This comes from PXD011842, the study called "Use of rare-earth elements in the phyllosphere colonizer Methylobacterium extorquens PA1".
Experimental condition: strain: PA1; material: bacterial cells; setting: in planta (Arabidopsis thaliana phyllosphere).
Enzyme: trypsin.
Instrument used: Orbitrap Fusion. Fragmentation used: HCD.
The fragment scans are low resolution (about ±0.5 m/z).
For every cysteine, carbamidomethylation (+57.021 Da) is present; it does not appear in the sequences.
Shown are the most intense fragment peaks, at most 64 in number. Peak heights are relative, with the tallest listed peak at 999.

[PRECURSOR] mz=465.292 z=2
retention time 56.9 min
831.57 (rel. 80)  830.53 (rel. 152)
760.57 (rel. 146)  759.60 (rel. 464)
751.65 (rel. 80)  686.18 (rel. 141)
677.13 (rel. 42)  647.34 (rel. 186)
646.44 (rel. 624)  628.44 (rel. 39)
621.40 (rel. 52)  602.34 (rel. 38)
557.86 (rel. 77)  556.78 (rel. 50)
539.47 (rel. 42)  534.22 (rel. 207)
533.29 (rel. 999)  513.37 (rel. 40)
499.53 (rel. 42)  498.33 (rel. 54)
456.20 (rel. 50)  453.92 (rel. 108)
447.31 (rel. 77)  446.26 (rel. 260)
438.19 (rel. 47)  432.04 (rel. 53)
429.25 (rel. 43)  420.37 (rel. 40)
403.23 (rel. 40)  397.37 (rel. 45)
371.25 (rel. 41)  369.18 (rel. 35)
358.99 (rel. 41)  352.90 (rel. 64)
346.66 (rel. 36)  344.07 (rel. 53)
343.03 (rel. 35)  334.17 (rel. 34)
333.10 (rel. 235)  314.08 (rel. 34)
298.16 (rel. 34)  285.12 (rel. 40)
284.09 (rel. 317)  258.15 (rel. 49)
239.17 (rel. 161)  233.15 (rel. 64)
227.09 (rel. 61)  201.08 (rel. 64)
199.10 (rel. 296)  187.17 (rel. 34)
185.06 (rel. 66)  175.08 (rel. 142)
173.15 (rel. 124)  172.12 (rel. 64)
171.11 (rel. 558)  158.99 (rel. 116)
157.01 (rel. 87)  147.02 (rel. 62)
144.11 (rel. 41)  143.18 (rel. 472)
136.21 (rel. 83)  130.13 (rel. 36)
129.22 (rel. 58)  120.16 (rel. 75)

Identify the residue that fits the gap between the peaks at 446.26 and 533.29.
The interval measures 87.03 and matches serine (S), residue mass 87.03.

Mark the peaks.
175.08: y1, 333.10: y3, 446.26: y4, 533.29: y5, 646.44: y6, 759.60: y7, 830.53: y8, 171.11: b2, 284.09: b3, 397.37: b4, 157.01: y1-H2O, 429.25: y4-NH3, 628.44: y6-H2O, 143.18: a2, 447.31: y4 13C, 534.22: y5 13C, 647.34: y6 13C, 760.57: y7 13C, 831.57: y8 13C

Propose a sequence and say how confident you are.
VALLSLGTR
Confidence: high, 99%

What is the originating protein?
1-deoxy-D-xylulose-5-phosphate synthase (dxs, A0A2N9ATQ0), residues 524 to 532 (not unique: other genes encoding it, 1).

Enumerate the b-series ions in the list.
b2, b3 and b4.

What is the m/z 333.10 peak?
It is y3 at m/z 333.10: the last 3 residues (GTR), charge 1+.